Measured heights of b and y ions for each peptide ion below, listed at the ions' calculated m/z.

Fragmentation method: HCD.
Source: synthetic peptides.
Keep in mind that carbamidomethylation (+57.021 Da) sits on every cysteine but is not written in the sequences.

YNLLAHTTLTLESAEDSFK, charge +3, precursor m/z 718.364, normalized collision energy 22
278.114 7 b2
391.198 2 b3
513.243 3 y9²⁺
564.806 7 b10²⁺
620.309 2 y11²⁺
621.348 9 b11²⁺
625.283 9 y5
685.869 13 b12²⁺
696.320 13 y6
712.378 100 b6
729.385 8 b13²⁺
783.352 37 y7
825.404 4 y15²⁺
829.425 38 b15²⁺
881.947 7 y16²⁺
912.395 32 y8
914.473 2 b8
938.489 14 y17²⁺
995.510 7 y18²⁺
1025.479 10 y9
1027.557 7 b9
1126.526 6 y10
1128.605 8 b10

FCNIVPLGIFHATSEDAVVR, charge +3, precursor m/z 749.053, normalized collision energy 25
175.119 4 y1
308.106 19 b2
422.149 11 b3
535.233 13 b4
634.302 8 b5
701.360 4 y13²⁺
806.428 100 y15²⁺
855.962 62 y16²⁺
876.442 2 y8
912.504 14 y17²⁺
947.479 7 y9
969.526 46 y18²⁺
1049.541 2 y19²⁺
1084.538 2 y10
1231.607 4 y11
1611.849 3 y15

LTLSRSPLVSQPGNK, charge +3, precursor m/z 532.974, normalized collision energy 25
147.113 1 y1
208.119 1 y4²⁺
215.139 23 b2
261.156 1 y2
272.148 1 y5²⁺
286.182 1 b5²⁺
315.664 2 y6²⁺
318.177 1 y3
328.223 1 b3
329.698 1 b6²⁺
365.198 3 y7²⁺
378.224 4 b7²⁺
415.230 27 y4
434.766 6 b8²⁺
470.267 2 y9²⁺
484.300 5 b9²⁺
513.783 1 y10²⁺
527.816 2 b10²⁺
543.289 2 y5
571.356 1 b5
591.833 2 y11²⁺
591.846 2 b11²⁺
630.321 24 y6
635.349 22 y12²⁺
640.372 1 b12²⁺
658.388 3 b6
691.891 100 y13²⁺
725.904 1 b14²⁺
729.389 12 y7
742.415 43 y14²⁺
755.441 2 b7
842.473 1 y8
868.525 10 b8
939.526 1 y9
967.594 3 b9
1026.558 1 y10
1054.625 1 b10
1182.659 1 y11
1182.684 1 b11

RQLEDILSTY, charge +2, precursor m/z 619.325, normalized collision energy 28
182.081 33 y1
283.129 52 y2
285.167 1 b2
321.664 2 b5²⁺
370.161 11 y3
378.206 7 b6²⁺
398.251 2 b3
434.748 8 b7²⁺
478.264 6 b8²⁺
483.245 2 y4
527.294 4 b4
596.329 1 y5
642.321 33 b5
755.405 71 b6
868.489 100 b7
955.521 56 b8
1056.568 15 b9

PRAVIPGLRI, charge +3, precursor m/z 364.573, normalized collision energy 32
132.102 1 y1
163.103 2 b3²⁺
212.637 5 b4²⁺
254.161 13 b2
278.184 25 y5²⁺
288.203 4 y2
325.198 24 b3
384.261 1 y7²⁺
401.287 5 y3
424.267 100 b4
458.309 50 y4
537.351 20 b5
555.361 80 y5
668.445 1 y6

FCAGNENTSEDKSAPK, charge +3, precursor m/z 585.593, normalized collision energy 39
147.113 37 y1
244.166 100 y2
308.106 32 b2
315.203 18 y3
402.235 23 y4
431.219 6 y8²⁺
530.330 21 y5
550.208 5 b5
645.357 18 y6
679.250 6 b6
688.818 6 y13²⁺
774.399 9 y7
861.431 34 y8
962.479 19 y9
1076.522 13 y10
1205.564 5 y11

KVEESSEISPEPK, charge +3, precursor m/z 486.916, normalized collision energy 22
147.113 1 y1
187.108 2 y3²⁺
235.634 1 y4²⁺
244.166 4 y2
279.150 3 y5²⁺
335.692 2 y6²⁺
395.185 1 b7²⁺
400.213 1 y7²⁺
451.727 3 b8²⁺
470.261 12 y4
487.245 100 y9²⁺
495.243 4 b9²⁺
557.293 17 y5
573.288 4 b5
660.320 3 b6
670.377 7 y6
789.362 13 b7
799.420 1 y7
902.447 3 b8